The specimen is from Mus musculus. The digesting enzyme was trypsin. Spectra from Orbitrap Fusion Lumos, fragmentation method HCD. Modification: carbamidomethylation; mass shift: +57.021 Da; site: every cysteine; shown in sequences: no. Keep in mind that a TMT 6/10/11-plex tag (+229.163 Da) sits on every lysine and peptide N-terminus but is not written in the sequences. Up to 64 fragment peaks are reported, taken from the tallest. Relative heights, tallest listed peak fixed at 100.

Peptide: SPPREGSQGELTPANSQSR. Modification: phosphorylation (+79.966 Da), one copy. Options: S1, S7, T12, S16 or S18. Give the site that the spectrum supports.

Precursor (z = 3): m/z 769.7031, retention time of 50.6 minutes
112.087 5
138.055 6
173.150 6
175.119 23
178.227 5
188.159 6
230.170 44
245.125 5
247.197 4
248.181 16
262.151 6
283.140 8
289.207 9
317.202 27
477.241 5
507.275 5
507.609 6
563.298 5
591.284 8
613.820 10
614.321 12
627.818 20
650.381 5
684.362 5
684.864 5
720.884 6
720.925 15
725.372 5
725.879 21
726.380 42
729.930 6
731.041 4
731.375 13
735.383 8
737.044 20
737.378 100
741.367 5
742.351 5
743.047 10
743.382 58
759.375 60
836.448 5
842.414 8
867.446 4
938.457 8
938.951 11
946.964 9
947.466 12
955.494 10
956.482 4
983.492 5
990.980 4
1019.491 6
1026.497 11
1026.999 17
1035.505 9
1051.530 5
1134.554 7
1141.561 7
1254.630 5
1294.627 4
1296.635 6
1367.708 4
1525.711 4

The site is T12: SPPREGSQGELT(ph)PANSQSR. Agreement with y4 at 477.241, y5 at 591.284 and y7 at 759.375 is found for T12 but not for S16. There is a fit between b9^2 at 563.298, b10^2 at 627.818 and b10 at 1254.630 and T12, and none between b9^2 at 563.298, b10^2 at 627.818 and b10 at 1254.630 and S7. Agreement with y2 at 262.151, y5 at 591.284 and y7 at 759.375 is found for T12 but not for S18.

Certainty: 99%
Assignments:
m/z 175.119: y1
m/z 262.151: y2
m/z 477.241: y4
m/z 591.284: y5
m/z 759.375: y7
m/z 317.202: b1
m/z 563.298: b9^2
m/z 1254.630: b10
m/z 627.818: b10^2
m/z 1367.708: b11
m/z 684.362: b11^2
m/z 245.125: y2-NH3
m/z 741.367: y7-H2O
m/z 742.351: y7-NH3
m/z 842.414: y8-H3PO4
m/z 955.494: y9-H3PO4
m/z 1141.561: y11-H3PO4
m/z 946.964: y18-H3PO4^2
m/z 650.381: b4-NH3
m/z 836.448: b6-NH3
m/z 1051.530: b8-NH3
m/z 725.879: b12-H3PO4^2
m/z 289.207: a1
m/z 737.044: prec-H3PO4^3
m/z 283.140: internal PAN
m/z 112.087: immonium R-NH3
m/z 230.170: whole tag
m/z 684.864: b11^2 13C
m/z 947.466: y18-H3PO4^2 13C